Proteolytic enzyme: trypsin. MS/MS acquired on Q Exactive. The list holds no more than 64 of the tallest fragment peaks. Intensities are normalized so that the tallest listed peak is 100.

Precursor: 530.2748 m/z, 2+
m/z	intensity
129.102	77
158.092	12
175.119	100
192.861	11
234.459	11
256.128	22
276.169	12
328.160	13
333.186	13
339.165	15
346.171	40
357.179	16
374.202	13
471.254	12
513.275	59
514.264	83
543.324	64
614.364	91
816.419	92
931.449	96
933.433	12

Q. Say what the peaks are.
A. [(175.119, "y1 +R"), (276.169, "y2 +T"), (333.186, "y3 +G"), (543.324, "y5 +PI"), (614.364, "y6 +A"), (816.419, "y8 +SD"), (931.449, "y9 +D"), (158.092, "y1-NH3")]

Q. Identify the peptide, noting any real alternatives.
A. KDSDAPIGTR
Estimated probability: 0.99

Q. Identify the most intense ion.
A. The peak at m/z 175.119 is y1: the last residue (R), charge 1+.